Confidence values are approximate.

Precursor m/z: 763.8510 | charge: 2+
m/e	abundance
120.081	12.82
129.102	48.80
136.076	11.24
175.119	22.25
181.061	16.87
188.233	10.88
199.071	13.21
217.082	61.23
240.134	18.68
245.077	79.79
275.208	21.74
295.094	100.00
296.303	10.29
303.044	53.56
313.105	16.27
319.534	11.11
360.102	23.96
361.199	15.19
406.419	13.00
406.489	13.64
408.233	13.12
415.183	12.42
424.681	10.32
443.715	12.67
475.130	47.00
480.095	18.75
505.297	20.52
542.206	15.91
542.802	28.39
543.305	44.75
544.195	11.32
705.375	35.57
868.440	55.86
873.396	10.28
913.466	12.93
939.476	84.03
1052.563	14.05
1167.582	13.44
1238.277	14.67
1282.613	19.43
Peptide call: DEDDLAYAETEKK [near certain, 99%]
Elemental formula: C64H99N15O28; Explained intensity: 51%; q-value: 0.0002; Taxon: Homo sapiens; Neutral mass: 1525.687 Da; Peptide ends: one end was not made by the enzyme
Labelled peaks: [(275.208, "y_2+"), (505.297, "y_4+"), (705.375, "y_6+"), (868.440, "y_7+"), (939.476, "y_8+"), (1052.563, "y_9+"), (1167.582, "y_10+"), (1282.613, "y_11+"), (245.077, "b_2+"), (360.102, "b_3+"), (475.130, "b_4+"), (129.102, "y_1-H2O+"), (217.082, "a_2+"), (415.183, "internal DDLA"), (136.076, "imm Y")]

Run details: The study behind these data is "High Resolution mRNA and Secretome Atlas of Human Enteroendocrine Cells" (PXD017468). Organism of origin: Homo sapiens. The digest was prepared with trypsin. The mass spectrometer used was Q Exactive HF, with HCD as the fragmentation method.